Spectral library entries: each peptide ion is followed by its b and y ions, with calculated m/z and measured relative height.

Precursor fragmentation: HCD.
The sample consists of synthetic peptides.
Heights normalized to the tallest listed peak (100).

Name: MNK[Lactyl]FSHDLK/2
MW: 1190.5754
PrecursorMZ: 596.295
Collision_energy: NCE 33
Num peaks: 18
147.113 47 y1
246.091 24 b2
260.197 74 y2
375.224 25 y3
446.207 68 b3
466.700 7 b7^2
473.753 17 y7^2
512.283 30 y4
530.775 29 y8^2
593.275 5 b4
599.315 67 y5
680.307 3 b5
746.383 100 y6
817.366 4 b6
932.393 51 b7
946.499 73 y7
1045.477 9 b8
1060.542 41 y8

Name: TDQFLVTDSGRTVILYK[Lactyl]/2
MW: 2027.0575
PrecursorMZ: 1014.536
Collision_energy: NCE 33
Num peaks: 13
219.134 59 y1
382.197 78 y2
495.281 10 y3
608.365 1 y4
710.857 100 b13^2
767.399 23 b14^2
808.482 4 y6
823.941 7 b15^2
1220.591 1 b11
1420.707 54 b13
1533.791 13 b14
1646.875 13 b15
1809.938 3 b16

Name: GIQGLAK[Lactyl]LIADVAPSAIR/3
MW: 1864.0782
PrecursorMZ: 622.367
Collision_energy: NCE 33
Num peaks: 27
171.113 11 b2
175.119 10 y1
272.166 25 y5^2
288.203 2 y2
299.171 10 b3
307.685 2 y6^2
356.193 5 b4
359.240 4 y3
370.719 2 b7^2
427.261 2 b8^2
446.272 10 y4
469.277 6 b5
483.803 2 b9^2
540.314 7 b6
543.325 100 y5
614.362 56 y6
713.430 28 y7
740.430 18 b7
828.457 41 y8
853.514 21 b8
899.495 55 y9
966.598 7 b9
1012.579 18 y10
1037.635 1 b10
1125.663 8 y11
1152.662 5 b11
1396.816 1 y13

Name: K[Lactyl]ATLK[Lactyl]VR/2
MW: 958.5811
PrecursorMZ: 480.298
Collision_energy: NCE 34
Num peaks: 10
175.119 44 y1
272.160 19 b2
274.187 9 y2
373.208 9 b3
474.303 18 y3
486.292 2 b4
587.388 18 y4
686.408 1 b5
688.435 100 y5
759.472 54 y6

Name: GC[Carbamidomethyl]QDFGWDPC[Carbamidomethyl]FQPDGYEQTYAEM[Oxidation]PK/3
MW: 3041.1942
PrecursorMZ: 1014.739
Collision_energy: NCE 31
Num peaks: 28
147.113 20 y1
244.166 89 y2
296.144 1 y5^2
346.118 18 b3
377.676 3 y6^2
391.201 51 y3
428.199 5 y7^2
461.145 11 b4
520.244 28 y4
591.281 47 y5
638.282 1 y10^2
665.235 39 b6
724.306 2 y12^2
754.344 42 y6
772.832 100 y13^2
836.862 4 y14^2
855.392 64 y7
910.396 7 y15^2
983.450 24 y8
1038.938 3 y17^2
1112.493 29 y9
1275.556 3 y10
1332.578 12 y11
1447.605 13 y12
1544.657 80 y13
1595.604 5 b13
1672.716 3 y14
1819.784 3 y15

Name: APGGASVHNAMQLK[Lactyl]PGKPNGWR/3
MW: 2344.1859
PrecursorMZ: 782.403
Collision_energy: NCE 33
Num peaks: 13
169.097 6 b2
175.119 30 y1
283.140 28 b4
379.209 7 y6^2
456.246 15 y8^2
561.261 8 b12^2
617.803 8 b13^2
629.315 24 y5
814.432 8 y7
903.465 9 y15^2
911.485 100 y8
1111.601 7 y9
1234.600 9 b13

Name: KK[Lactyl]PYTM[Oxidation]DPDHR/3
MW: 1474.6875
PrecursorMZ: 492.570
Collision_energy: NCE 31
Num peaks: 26
156.593 12 y2^2
175.119 37 y1
214.106 3 y3^2
262.632 60 y4^2
312.178 100 y2
329.218 29 b2
345.695 1 b5^2
393.664 9 y6^2
419.212 5 b6^2
426.271 2 b3
427.205 9 y3
444.187 6 y7^2
476.726 7 b7^2
524.258 54 y4
525.252 14 b8^2
525.719 8 y8^2
574.245 30 y9^2
589.334 2 b4
639.284 24 y5
651.295 3 b10^2
690.382 15 b5
786.320 5 y6
837.417 5 b6
887.368 6 y7
952.444 4 b7
1147.484 1 y9

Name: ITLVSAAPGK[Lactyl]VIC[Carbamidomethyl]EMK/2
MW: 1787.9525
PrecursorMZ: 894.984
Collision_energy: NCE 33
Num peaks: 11
147.113 36 y1
215.139 100 b2
278.153 25 y2
328.223 45 b3
407.196 10 y3
427.292 18 b4
514.324 5 b5
585.361 9 b6
656.398 15 b7
1036.517 22 y8
1461.744 6 y13

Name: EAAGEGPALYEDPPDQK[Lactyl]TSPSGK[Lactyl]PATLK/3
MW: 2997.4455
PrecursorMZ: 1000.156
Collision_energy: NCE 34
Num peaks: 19
147.113 24 y1
201.087 9 b2
260.197 8 y2
361.245 11 y3
485.782 20 y9^2
529.298 5 y10^2
529.334 100 y5
683.299 11 b8
729.451 9 y6
786.472 11 y7
796.384 15 b9
873.504 12 y8
898.475 38 y16^2
959.447 11 b10
970.557 66 y9
1057.589 33 y10
1158.636 38 y11
1203.516 7 b12
1358.753 9 y12

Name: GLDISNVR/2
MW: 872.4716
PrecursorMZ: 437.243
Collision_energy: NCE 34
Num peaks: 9
171.113 29 b2
175.119 15 y1
274.187 4 y2
286.140 19 b3
294.677 1 y5^2
388.230 7 y3
475.262 66 y4
588.346 49 y5
703.373 100 y6

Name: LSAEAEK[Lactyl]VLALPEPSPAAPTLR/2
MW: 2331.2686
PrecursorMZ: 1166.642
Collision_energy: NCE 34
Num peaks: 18
175.119 11 y1
201.123 3 b2
288.203 3 y2
401.203 10 b4
472.240 3 b5
486.303 9 y4
601.283 4 b6
725.430 7 y7
801.399 4 b7
900.467 5 b8
909.515 33 y9
972.520 2 b19^2
1038.558 2 y10
1135.611 100 y11
1248.695 26 y12
1319.732 21 y13
1432.816 19 y14
1531.884 8 y15